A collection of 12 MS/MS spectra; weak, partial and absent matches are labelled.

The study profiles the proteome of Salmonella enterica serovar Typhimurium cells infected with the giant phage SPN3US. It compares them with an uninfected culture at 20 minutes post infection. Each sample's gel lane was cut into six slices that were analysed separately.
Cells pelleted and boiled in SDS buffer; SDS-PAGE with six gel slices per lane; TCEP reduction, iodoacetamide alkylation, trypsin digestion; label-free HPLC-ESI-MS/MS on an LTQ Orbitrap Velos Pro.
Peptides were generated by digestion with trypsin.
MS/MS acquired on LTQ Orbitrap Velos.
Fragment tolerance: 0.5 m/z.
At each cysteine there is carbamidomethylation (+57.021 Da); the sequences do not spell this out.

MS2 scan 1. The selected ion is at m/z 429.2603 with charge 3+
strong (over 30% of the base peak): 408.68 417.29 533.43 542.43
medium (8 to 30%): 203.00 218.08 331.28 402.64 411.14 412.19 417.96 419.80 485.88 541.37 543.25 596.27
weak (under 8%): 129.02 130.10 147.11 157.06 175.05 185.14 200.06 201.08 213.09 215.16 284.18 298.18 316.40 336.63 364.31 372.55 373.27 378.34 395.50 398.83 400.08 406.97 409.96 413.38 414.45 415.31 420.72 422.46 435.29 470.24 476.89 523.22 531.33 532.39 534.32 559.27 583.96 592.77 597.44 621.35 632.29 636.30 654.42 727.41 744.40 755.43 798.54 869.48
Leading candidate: TTLTAAIT[Dehydrated]TVLAK
Confidence in the match: 0.80
Close rivals: none
Neutral mass: 1284.759 Da
Fragment matches: y1 147.11, b2-H2O 185.14, b2 203.00, y2 218.08, b3-H2O 298.18, y3 331.28, y7++ 364.31, b4 417.29, b9-H2O++ 419.80, y9++ 435.29, y10++ 485.88, y5 531.33, y11-H2O++ 533.43, b6-H2O 541.37, y11++ 542.43, b6 559.27, y7 727.41, b8 755.43, y8 798.54, y9 869.48

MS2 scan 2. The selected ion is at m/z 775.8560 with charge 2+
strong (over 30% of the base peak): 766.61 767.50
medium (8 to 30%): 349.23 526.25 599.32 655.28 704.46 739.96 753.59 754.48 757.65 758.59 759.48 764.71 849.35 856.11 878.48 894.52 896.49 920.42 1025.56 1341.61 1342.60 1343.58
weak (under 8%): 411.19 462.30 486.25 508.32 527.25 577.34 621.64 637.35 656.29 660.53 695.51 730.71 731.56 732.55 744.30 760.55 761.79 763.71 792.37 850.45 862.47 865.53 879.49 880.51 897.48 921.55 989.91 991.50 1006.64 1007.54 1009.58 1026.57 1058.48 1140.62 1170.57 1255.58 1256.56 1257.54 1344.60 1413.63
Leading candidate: HASDDEP[Oxidation]FSALAFK
Confidence in the match: 0.65
Close rivals: none
Neutral mass: 1549.697 Da
Fragment matches: b4 411.19, b5-H2O 508.32, b5 526.25, b6-H2O 637.35, b6 655.28, b6 M+1 656.29, p-H2O++ 766.61, y8-H2O 878.48, y8 896.49, y9 1025.56, y9 M+1 1026.57, y10 1140.62, y11 1255.58, b12 1257.54, y12 1342.60, y12 M+1 1343.58, y13 1413.63

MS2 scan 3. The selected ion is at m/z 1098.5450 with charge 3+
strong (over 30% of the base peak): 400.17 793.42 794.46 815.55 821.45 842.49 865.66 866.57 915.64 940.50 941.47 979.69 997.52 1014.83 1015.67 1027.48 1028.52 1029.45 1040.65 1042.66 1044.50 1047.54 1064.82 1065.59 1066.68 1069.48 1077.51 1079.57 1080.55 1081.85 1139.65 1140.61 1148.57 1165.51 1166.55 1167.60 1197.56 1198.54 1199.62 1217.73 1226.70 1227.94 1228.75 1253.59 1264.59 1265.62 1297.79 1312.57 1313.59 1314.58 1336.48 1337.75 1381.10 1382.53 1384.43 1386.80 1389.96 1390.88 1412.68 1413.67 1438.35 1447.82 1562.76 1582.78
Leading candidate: GVSFFN[Deamidated]SVGGNVVAQVTGM[Oxidation]GDNPSLSELIGPVK
Confidence in the match: 0.40
Close rivals: GVSFFNSVGGN[Deamidated]VVAQVTGM[Oxidation]GDNPSLSELIGPVK [0.20]; GVSFFNSVGGNVVAQ[Deamidated]VTGM[Oxidation]GDNPSLSELIGPVK [0.05]; GVSFFNSVGGNVVAQVTGM[Oxidation]GDN[Deamidated]PSLSELIGPVK [0.05]
Neutral mass: 3292.613 Da
Fragment matches, assuming the first: y4 400.17, y16++ 815.55, y8 842.49, y18++ 915.64, y19++ 979.69, y10 1042.66, y21++ 1064.82, y11 1139.65, y11 M+1 1140.61, b12-H2O 1148.57, b12 1166.55, b12 M+1 1167.60, b25++ 1226.70, y12 1253.59, b13 1265.62, b29++ 1447.82

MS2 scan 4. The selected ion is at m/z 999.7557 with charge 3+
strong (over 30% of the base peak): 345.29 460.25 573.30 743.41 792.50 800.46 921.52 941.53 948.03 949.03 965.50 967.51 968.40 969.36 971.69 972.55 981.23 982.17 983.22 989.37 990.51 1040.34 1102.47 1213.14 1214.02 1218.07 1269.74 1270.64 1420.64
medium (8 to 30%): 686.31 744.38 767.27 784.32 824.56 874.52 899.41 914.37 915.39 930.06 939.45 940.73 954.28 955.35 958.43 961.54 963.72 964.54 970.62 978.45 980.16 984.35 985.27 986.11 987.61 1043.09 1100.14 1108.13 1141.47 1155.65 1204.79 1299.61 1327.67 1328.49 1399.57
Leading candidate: AGDGN[Deamidated]YGYNAATEEYGNM[Oxidation]IDMGILDPTK
Confidence in the match: 0.60
Close rivals: AGDGNYGYN[Deamidated]AATEEYGNM[Oxidation]IDMGILDPTK [0.25]
Neutral mass: 2996.245 Da
Fragment matches, assuming the first: y3 345.29, y4 460.25, y5 573.30, y6 686.31, y7 743.41, y7 M+1 744.38, y14++ 792.50, y8 874.52, y16++ 921.52, b18-H2O++ 939.45, y17++ 971.69, y9 989.37, y9 M+1 990.51, y19++ 1043.09, y20++ 1100.14, y10 1102.47, b23++ 1213.14, b24++ 1269.74, y13 1420.64

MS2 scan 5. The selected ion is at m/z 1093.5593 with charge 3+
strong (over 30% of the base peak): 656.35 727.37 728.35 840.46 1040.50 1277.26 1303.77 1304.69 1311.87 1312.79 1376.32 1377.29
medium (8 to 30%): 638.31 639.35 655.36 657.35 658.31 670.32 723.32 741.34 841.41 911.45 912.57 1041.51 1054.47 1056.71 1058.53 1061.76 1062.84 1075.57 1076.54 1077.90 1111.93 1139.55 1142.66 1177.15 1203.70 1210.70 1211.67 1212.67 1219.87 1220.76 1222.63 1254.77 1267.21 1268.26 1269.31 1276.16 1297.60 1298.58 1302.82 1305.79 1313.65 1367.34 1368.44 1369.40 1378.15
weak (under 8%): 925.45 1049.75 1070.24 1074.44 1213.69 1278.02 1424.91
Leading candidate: VVNTLGAPIDGKGPIDN[Deamidated]DGFSAVEAIAPGVIDR
Confidence in the match: 0.60
Close rivals: VVNTLGAPIDGKGPIDNDGFSAVEAIAPGVIDR isolated at M+1 [0.15]
Neutral mass: 3277.656 Da
Fragment matches, assuming the first: b7-NH3 or y6-H2O 638.31, b7 655.36, y6 656.35, y6 M+1 657.35, y7 727.37, y7 M+1 728.35, y8 840.46, y8 M+1 841.41, y9 911.45, y9 M+1 912.57, y10 1040.50, y10 M+1 1041.51, y11 1139.55, y12 1210.70, y12 M+1 1211.67, b13 1222.63, y13 1297.60, y13 M+1 1298.58, y26++ 1312.79, y29-NH3++ 1424.91

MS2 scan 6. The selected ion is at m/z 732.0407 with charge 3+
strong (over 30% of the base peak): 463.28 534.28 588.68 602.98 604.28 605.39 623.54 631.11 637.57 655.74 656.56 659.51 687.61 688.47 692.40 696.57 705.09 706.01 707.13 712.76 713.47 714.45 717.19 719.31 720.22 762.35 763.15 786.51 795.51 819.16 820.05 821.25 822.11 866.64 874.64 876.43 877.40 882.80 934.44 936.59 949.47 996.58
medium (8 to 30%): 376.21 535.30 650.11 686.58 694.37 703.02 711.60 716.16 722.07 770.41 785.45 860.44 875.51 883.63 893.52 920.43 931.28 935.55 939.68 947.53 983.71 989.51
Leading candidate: W[Oxidation]LAQGTIYPDVIESAASATGK
Confidence in the match: 0.65
Close rivals: none
Neutral mass: 2193.100 Da
Fragment matches: y4 376.21, y5 463.28, y6 534.28, y6 M+1 535.30, y7 605.39, y13++ 623.54, b11++ 631.11, b12++ 687.61, y8 692.40, y14++ 705.09, b7 or b14-H2O++ 786.51, b14++ 795.51, b16++ 866.64, y10 934.44, b8 949.47

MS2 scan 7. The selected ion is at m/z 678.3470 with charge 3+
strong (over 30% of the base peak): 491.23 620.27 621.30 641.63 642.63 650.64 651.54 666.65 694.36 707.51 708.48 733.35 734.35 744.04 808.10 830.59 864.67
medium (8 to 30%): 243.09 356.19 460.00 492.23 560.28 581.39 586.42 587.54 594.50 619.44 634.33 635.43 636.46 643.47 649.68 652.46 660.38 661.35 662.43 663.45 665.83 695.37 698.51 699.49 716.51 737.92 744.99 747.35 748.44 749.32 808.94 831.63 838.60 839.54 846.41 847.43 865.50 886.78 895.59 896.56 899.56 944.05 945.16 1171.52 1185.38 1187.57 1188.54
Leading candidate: unknown
Neutral mass: 2032.019 Da

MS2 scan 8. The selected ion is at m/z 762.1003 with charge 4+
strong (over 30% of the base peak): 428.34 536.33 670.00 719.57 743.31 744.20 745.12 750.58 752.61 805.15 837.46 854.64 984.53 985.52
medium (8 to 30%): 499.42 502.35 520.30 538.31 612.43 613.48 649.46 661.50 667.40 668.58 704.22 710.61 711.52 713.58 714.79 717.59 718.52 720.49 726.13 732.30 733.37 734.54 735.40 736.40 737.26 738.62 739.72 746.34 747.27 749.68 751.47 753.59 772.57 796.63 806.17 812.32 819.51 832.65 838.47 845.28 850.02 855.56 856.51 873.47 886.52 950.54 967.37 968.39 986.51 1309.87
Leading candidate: GANFDKYEGQDIVSN[Deamidated]ASCTTNCLAPLAK
Confidence in the match: 0.50
Close rivals: GANFDKYEGQDIVSNASCTTN[Deamidated]CLAPLAK [0.20]
Neutral mass: 3044.372 Da
Fragment matches, assuming the first: y4 428.34, y5 499.42, y6 612.43, b11++ 613.48, b12++ 670.00, b13++ 719.57, y7 772.57, y15++ 805.15, y16++ 854.64, y8 886.52, y18++ 968.39, b24++ 1309.87

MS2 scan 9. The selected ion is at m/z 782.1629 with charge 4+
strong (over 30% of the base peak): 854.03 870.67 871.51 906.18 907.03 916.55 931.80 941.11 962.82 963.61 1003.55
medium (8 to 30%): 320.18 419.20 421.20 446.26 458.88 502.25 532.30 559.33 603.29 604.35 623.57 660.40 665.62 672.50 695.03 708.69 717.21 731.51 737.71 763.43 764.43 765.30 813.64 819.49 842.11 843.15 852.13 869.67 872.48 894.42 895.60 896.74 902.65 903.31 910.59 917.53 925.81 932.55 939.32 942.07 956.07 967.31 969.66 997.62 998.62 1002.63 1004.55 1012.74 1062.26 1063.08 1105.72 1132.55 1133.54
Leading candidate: not identified
Neutral mass: 3124.622 Da

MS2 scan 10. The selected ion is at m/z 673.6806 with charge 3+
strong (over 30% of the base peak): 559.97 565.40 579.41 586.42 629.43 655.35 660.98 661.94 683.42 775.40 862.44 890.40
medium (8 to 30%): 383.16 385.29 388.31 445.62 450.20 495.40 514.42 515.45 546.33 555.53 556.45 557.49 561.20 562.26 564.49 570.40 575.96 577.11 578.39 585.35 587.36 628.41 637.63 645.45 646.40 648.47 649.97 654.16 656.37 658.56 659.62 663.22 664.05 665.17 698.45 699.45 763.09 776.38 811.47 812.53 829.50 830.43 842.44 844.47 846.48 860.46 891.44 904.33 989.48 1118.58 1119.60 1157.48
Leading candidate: no peptide assigned
Neutral mass: 2018.020 Da

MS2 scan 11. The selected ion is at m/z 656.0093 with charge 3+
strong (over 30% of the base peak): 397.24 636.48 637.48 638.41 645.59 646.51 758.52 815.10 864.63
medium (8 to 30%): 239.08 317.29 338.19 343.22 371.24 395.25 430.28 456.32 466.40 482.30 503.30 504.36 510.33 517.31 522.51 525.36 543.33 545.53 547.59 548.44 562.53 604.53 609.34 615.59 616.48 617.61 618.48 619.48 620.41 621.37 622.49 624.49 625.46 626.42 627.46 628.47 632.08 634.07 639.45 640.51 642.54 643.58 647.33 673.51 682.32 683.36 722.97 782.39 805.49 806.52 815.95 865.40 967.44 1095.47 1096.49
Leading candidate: THVLAVN[Deamidated]GEIYNHQTLR
Confidence in the match: 0.70
Close rivals: THVLAVNGEIYN[Deamidated]HQTLR [0.10]
Neutral mass: 1965.006 Da
Fragment matches, assuming the first: b2 239.08, b3 338.19, y3-H2O 371.24, b8++ 397.24, y7++ 466.40, y4 517.31, b6 621.37, y11++ 673.51, y12++ 722.97, y13++ 758.52, y14++ 815.10, y15++ 864.63

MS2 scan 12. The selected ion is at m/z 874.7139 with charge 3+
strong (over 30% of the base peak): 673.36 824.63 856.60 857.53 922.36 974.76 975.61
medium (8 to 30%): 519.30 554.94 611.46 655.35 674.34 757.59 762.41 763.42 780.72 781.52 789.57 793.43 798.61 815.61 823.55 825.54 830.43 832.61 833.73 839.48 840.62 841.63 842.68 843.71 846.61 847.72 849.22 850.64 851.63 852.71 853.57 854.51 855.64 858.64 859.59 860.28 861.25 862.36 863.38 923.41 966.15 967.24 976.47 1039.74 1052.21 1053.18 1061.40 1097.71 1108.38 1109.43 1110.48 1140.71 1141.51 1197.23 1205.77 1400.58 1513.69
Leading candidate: DILSDEP[Oxidation]GMSPLEIWCN[Deamidated]ESQER
Confidence in the match: 0.85
Close rivals: DILSDEPGM[Oxidation]SPLEIWCN[Deamidated]ESQER [0.10]
Precursor mass error: -2.4 ppm
Backbone bonds with an ion: 8 of 21
Neutral mass: 2621.120 Da
Fragment matches, assuming the first: y4 519.30, b6-H2O 655.35, b6 673.36, b6 M+1 674.34, b14++ 757.59, y12++ 781.52, y13++ 824.63, b15-H2O++ 841.63, b15++ 850.64, y16++ 975.61, b10 1061.40, y18++ 1097.71, b13 1400.58, b14 1513.69